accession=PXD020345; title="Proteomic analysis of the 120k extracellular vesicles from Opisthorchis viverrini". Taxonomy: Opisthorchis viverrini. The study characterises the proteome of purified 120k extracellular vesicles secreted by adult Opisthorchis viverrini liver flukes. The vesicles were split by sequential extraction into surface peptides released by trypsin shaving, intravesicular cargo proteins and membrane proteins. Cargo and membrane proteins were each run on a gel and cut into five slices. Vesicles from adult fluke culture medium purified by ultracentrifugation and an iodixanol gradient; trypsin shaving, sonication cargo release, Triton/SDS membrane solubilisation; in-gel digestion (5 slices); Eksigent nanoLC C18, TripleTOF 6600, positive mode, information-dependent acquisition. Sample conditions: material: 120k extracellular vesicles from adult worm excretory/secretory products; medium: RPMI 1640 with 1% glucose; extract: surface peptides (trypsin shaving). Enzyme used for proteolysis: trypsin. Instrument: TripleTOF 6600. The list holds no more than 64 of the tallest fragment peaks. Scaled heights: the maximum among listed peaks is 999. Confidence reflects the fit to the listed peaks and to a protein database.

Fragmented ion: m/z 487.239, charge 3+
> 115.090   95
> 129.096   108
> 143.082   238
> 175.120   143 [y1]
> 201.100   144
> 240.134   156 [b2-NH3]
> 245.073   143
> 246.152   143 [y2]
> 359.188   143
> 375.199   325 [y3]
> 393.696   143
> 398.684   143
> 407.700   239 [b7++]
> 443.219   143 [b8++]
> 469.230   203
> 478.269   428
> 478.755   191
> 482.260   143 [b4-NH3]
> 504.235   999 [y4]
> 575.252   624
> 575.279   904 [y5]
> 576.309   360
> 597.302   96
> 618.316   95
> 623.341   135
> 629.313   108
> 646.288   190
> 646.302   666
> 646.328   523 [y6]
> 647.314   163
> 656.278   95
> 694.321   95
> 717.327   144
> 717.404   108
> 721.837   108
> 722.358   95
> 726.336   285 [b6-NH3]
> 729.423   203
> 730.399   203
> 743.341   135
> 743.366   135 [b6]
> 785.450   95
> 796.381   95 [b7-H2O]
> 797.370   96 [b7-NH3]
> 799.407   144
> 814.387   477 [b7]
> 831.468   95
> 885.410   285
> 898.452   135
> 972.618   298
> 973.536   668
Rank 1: QKIEDEAAAEEAR
Confidence: 99%
Other candidates: -
Formula: C59H98N18O25
Calculated mass: 1458.6951 Da
Bonds covered: 7 of 12
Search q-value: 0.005
From protein: Uncharacterized protein (T265_16139, A0A074YUD1)